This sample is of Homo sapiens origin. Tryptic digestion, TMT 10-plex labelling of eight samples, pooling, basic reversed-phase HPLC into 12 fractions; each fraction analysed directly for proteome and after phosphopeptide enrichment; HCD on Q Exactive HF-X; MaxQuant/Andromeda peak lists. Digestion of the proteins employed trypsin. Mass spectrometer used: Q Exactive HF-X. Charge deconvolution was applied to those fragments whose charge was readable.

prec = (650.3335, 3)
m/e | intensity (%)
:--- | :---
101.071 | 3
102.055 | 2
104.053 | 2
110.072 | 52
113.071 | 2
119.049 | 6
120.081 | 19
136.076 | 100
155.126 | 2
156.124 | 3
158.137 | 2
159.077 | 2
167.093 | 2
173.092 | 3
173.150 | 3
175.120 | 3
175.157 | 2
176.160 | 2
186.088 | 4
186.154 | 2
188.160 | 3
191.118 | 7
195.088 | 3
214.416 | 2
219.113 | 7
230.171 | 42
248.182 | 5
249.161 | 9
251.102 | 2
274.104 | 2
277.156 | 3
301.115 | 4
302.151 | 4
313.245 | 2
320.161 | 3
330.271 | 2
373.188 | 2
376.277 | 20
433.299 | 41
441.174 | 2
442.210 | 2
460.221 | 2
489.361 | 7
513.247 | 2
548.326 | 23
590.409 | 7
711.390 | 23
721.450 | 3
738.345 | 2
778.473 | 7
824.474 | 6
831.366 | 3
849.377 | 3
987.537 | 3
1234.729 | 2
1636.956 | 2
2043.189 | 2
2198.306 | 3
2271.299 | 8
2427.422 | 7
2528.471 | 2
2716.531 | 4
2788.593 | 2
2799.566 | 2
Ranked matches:
1. FATASADGQIYIYDGK(tmt): 99%
Molecular formula: C86[13C]4H134N19[15N]O28 | Error: +0.3 ppm | Matched intensity: 67% | Cleavages seen: 9 of 15 | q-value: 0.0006 | Protein match: WD repeat-containing protein 1 (WDR1, O75083) | Location: 204-219
Peak assignments: 136.076 -> Y immonium, 230.171 -> tag ion, 433.299 -> y2, 711.390 -> y4, 548.326 -> y3, 376.277 -> y1, 120.081 -> F immonium, 249.161 -> int. IY-CO, 219.113 -> b2, 191.118 -> a2, 824.474 -> y5, 302.151 -> b3-H2O, 301.115 -> int. DGQ, 186.088 -> int. GQ, 277.156 -> int. IY, 831.366 -> b9-H2O, 987.537 -> y6, 320.161 -> b3, 101.071 -> Q immonium, 849.377 -> b9, 173.092 -> int. AT, 373.188 -> b4-H2O, 159.077 -> int. AS, 274.104 -> int. SAD, 460.221 -> b5-H2O